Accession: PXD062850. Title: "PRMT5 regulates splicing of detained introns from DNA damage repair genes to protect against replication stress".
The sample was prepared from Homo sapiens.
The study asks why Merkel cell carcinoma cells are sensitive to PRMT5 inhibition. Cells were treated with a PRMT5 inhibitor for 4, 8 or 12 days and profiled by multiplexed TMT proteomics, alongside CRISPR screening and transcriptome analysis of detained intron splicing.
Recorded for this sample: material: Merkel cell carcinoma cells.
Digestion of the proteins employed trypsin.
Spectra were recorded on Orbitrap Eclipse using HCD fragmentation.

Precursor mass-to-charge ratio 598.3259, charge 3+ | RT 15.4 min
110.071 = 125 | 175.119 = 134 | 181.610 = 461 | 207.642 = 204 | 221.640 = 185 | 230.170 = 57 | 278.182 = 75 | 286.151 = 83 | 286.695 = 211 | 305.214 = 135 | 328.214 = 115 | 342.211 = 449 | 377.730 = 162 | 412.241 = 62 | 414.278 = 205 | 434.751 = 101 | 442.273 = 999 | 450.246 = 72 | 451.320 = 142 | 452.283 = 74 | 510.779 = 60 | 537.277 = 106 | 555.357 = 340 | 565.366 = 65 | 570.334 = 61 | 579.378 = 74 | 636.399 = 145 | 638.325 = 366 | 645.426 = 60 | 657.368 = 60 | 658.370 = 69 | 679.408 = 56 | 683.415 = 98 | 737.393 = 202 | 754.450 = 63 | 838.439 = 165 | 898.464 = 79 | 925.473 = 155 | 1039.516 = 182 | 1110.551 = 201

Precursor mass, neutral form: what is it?
The m/z less the proton mass (1.00728), all multiplied by 3, is 1791.956 Da.

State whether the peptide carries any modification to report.
Yes, this peptide carries a TMTpro tag on the N-terminus.

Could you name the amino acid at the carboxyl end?
That is arginine (R).

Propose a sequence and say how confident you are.
(tmtpro)-HLQANSTVTSFQR [secure]

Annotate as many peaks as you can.
y(1) +R (175.119); y(3) +FQ (450.246); y(4) +S (537.277); y(5) +T (638.325); y(6) +V (737.393); y(7) +T (838.439); y(8) +S (925.473); y(9) +N (1039.516); y(10) +A (1110.551); b(1) +(tmtpro)-H (442.273); b(1)++ (221.640); b(2) +L (555.357); b(2)++ (278.182); b(3) +Q (683.415); b(3)++ (342.211); b(4) +A (754.450); b(4)++ (377.730); b(5)++ +N (434.751); y(2)-NH3 (286.151); a(1) (414.278); imm(H) (110.071); cleaved tag (305.214)

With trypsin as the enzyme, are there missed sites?
No, none.

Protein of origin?
Protein NYNRIN (NYNRIN, Q9P2P1), residues 758 to 770.

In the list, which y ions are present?
y1, y3, y4, y5, y6, y7, y8, y9 and y10.